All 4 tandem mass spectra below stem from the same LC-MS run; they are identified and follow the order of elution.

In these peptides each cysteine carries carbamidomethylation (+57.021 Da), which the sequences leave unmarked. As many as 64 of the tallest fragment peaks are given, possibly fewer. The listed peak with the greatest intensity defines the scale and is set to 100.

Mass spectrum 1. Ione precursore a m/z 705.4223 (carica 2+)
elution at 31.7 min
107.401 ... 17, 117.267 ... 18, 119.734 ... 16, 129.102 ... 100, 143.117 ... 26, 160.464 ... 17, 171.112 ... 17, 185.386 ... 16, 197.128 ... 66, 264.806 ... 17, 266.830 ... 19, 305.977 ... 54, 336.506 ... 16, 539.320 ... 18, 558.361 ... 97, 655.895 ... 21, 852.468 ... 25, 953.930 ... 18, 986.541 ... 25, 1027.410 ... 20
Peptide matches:
* VPVKDVVDPSKVK (prob. 0.90)
Ion assignments: 558.361 = y5, 986.541 = y9, 655.895 = y12^2, 197.128 = b2, 539.320 = b5, 852.468 = b8, 129.102 = y1-H2O

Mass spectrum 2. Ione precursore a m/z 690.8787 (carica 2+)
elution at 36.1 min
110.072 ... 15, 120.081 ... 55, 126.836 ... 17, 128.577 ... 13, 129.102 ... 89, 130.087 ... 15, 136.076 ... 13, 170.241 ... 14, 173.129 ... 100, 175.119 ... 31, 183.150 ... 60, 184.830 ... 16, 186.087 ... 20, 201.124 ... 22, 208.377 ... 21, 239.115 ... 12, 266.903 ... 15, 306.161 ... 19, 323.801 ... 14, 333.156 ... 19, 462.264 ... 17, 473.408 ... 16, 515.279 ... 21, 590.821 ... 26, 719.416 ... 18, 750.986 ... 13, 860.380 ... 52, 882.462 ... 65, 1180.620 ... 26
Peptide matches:
* TVGQLYKESLSR (prob. 0.90)
Ion assignments: 175.119 = y1, 462.264 = y4, 719.416 = y6, 882.462 = y7, 1180.620 = y10, 590.821 = y10^2, 201.124 = b2, 173.129 = a2, 136.076 = imm Y

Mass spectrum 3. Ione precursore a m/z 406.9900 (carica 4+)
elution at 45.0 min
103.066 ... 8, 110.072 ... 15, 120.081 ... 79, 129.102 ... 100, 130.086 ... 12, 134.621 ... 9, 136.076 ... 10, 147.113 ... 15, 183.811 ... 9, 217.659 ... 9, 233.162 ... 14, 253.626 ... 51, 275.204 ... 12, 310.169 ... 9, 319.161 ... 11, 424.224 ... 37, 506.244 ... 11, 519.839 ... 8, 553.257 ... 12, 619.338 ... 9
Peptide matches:
* HRPDLIDYAKLRK (prob. 0.90)
Ion assignments: 147.113 = y1, 506.244 = b4, 253.626 = b4^2, 310.169 = b5^2, 424.224 = b7^2, 129.102 = y1-H2O, 130.086 = y1-NH3, 110.072 = imm H, 136.076 = imm Y

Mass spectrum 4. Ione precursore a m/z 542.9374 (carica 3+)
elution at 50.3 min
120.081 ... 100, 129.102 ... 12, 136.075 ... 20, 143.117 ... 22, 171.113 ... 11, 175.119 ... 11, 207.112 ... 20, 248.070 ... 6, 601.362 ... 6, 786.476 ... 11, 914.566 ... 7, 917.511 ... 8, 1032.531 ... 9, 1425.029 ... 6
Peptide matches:
* FSSCIDMGKELLAR (prob. 0.90)
Ion assignments: 175.119 = y1, 601.362 = y5, 786.476 = y7, 917.511 = y8, 1032.531 = y9, 207.112 = a2, 248.070 = SC internal, 120.081 = imm F

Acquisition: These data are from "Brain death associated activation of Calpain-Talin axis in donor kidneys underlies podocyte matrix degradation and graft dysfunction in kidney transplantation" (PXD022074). Sample organism: Homo sapiens. The study asks whether proteolytic degradation of podocyte cytoskeletal proteins in kidneys donated after brain death relates to post-transplant graft dysfunction. Pooled donor kidney biopsies from suboptimal and good outcome groups were separated by SDS-PAGE, and gel lanes were cut into slices for protein topography and migration analysis (PROTOMAP). Each pool was run in two aliquot lanes. Recorded for this sample: run type: fraction series; material: kidney cortex biopsy, pooled; fraction: gel slice 04. Protease for the digest: trypsin. The peptides were measured on Q Exactive HF.